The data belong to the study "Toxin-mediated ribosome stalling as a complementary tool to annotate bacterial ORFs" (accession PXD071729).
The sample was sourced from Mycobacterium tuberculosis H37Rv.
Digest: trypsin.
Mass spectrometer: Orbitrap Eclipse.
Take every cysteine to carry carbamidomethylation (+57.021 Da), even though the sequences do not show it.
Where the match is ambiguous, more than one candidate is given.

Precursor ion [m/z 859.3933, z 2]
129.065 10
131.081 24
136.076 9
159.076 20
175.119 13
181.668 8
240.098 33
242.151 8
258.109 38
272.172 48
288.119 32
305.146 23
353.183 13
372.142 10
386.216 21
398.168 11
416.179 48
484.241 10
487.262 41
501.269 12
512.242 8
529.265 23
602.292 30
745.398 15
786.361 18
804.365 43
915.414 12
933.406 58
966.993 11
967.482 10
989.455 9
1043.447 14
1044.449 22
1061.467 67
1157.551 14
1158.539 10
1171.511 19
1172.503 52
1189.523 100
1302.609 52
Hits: {"SAEQIQQEW[Oxidation]DTNPR": "90%"}
Modified residues: oxidation on W9
Error: +1.0 ppm
Explained intensity: 81%
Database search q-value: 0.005
Source protein: Isocitrate lyase (icl, P9WKK7)
Position in protein: 9-22
Organism: Mycobacterium tuberculosis
Precursor neutral mass: 1716.772 Da
Stretches of unproven order: S1-A2
Peaks accounted for:
129.065 10 unassigned
131.081 24 a2
136.076 9 unassigned
159.076 20 b2
175.119 13 y1
181.668 8 unassigned
240.098 33 internal EQ-18
242.151 8 internal QI
258.109 38 internal EQ
272.172 48 y2
288.119 32 b3
305.146 23 unassigned
353.183 13 unassigned
372.142 10 unassigned
386.216 21 y3
398.168 11 b4-18
416.179 48 b4
484.241 10 unassigned
487.262 41 y4
501.269 12 a5
512.242 8 unassigned
529.265 23 b5
602.292 30 y5
745.398 15 unassigned
786.361 18 y6-18
804.365 43 y6
915.414 12 unassigned
933.406 58 y7
966.993 11 unassigned
967.482 10 unassigned
989.455 9 unassigned
1043.447 14 y8-18
1044.449 22 unassigned
1061.467 67 y8
1157.551 14 unassigned
1158.539 10 unassigned
1171.511 19 y9-18
1172.503 52 y9-17
1189.523 100 y9
1302.609 52 y10